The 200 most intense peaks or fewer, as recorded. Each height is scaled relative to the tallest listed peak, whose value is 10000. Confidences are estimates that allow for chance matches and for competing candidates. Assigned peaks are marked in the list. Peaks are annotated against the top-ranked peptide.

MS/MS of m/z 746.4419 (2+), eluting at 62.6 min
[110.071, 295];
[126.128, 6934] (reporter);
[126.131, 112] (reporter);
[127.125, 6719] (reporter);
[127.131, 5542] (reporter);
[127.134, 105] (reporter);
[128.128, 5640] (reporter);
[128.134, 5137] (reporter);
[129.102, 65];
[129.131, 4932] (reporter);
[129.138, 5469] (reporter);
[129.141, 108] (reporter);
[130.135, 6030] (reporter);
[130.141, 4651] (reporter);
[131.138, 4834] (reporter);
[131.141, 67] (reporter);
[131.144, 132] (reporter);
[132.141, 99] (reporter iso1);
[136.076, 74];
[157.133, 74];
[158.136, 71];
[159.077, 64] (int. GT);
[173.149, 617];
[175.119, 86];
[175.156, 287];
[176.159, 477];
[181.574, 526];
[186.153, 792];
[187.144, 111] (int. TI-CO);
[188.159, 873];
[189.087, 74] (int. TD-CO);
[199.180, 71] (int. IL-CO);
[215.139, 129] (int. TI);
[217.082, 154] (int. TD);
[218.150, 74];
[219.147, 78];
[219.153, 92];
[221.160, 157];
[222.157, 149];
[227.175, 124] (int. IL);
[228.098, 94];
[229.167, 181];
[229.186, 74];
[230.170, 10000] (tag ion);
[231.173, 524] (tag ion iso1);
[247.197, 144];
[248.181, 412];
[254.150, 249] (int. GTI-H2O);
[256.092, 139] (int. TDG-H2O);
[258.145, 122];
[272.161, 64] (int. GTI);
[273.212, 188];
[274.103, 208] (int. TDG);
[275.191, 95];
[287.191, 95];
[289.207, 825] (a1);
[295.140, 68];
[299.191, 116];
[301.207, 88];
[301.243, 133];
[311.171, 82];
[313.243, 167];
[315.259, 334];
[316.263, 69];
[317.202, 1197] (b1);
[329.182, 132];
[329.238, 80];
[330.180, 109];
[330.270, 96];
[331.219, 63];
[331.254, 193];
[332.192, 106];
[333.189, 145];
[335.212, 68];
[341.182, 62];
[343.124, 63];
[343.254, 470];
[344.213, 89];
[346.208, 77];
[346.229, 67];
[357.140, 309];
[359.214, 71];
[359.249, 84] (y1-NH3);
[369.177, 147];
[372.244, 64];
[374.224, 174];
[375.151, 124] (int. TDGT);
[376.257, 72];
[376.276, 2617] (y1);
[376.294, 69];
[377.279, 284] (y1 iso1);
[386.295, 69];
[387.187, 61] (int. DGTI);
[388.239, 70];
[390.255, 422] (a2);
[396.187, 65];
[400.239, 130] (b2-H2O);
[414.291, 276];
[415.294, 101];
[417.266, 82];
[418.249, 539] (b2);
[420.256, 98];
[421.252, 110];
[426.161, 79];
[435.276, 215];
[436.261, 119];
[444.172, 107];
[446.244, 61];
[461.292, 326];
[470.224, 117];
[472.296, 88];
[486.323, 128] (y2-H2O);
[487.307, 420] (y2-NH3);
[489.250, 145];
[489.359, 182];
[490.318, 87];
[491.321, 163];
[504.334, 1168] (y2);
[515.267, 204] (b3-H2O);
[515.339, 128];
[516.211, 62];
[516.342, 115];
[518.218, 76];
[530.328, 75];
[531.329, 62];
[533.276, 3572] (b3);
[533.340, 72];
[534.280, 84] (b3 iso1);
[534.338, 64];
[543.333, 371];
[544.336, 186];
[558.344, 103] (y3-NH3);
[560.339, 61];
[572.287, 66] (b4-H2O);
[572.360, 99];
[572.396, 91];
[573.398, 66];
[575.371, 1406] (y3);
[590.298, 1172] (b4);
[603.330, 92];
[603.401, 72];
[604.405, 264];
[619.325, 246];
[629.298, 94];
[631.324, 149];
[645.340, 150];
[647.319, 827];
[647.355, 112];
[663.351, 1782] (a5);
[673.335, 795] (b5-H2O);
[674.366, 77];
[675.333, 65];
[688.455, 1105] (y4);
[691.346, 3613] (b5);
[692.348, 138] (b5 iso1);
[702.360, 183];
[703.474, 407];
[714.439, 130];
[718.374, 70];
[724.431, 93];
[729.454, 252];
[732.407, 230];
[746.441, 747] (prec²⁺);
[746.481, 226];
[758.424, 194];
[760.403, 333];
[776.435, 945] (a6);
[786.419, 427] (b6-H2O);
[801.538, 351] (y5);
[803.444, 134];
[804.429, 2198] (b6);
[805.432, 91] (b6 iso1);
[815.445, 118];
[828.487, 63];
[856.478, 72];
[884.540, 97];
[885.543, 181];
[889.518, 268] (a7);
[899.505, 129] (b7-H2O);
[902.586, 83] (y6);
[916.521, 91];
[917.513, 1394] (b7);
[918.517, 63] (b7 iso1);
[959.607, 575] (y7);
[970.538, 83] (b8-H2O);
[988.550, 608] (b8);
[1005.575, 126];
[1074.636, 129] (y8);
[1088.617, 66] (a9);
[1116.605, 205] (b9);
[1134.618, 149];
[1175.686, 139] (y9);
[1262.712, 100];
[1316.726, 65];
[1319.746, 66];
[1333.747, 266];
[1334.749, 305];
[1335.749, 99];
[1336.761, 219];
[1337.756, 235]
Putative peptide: [TMT6plex]-STDGTILAQK[TMT6plex]
Conf.: 0.99
Modifications: a TMT 6/10/11-plex tag on the N-terminus and a TMT 6/10/11-plex tag on K10
Theoretical neutral mass: 1490.8710 Da
Explained intensity: 83%
Cleavages seen: 9 of 9
Protein's organism: Mus musculus
Measured neutral mass: 1490.869 Da

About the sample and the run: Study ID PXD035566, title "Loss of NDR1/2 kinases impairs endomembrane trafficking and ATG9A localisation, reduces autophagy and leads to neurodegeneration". The biological material was derived from Mus musculus. Experimental condition: strain: C57BL/6J background; material: hippocampus; time: postnatal day 20; extract: total proteome (phospho-enrichment flow-through), high-pH reversed-phase fraction; tmt mix: 5 control and 5 Ndr1/2 double knockout hippocampi; fraction: high-pH fraction 4. Proteins were proteolysed with trypsin. How were the spectra acquired? On Orbitrap Eclipse, using HCD.